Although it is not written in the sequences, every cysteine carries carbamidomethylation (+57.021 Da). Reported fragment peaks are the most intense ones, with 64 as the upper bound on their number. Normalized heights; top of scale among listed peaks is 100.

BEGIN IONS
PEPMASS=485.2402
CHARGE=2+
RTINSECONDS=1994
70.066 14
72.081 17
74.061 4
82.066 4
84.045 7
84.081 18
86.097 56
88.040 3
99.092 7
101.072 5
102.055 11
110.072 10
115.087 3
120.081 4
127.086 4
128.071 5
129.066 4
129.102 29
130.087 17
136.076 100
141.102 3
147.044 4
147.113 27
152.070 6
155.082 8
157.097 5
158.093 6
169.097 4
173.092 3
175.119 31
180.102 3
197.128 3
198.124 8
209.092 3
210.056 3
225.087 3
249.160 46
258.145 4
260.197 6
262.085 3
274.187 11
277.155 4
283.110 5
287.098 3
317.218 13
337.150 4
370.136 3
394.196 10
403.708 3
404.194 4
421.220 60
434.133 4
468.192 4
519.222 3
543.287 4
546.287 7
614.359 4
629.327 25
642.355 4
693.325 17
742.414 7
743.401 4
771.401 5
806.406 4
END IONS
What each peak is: 147.113 -> y1 +K, 260.197 -> y2 +I, 317.218 -> y3 +G, 546.287 -> y5 +ND, 693.325 -> y6 +M[+15.9949], 806.406 -> y7 +I, 403.708 -> y7^2+, 277.155 -> b2 +YI, 129.102 -> y1-H2O, 130.087 -> y1-NH3, 629.327 -> y6-CH4SO, 742.414 -> y7-CH4SO, 249.160 -> a2, 262.085 -> internal-M[+15.9949]N, 287.098 -> internal-NDG, 434.133 -> internal-M[+15.9949]NDG, 84.081 -> imm(K-NH3), 86.097 -> imm(L/I), 88.040 -> imm(D), 136.076 -> imm(Y)
Proposed sequence: YIM[+15.9949]NDGIK
Match probability: 0.99
Modifications: oxidation on M3
Chemical formula: C42H68N10O14S
Calculated monoisotopic mass: 968.4637 Da
Precursor mass error: +2.2 ppm
Cleavages seen: 6 of 7
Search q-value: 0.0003

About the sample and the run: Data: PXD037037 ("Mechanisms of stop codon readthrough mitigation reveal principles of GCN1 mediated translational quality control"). Species listed for the study: Caenorhabditis elegans and Homo sapiens. The protein sample was treated with trypsin for digestion. Mass spectrometer: Q Exactive HF. Fragmentation method: HCD.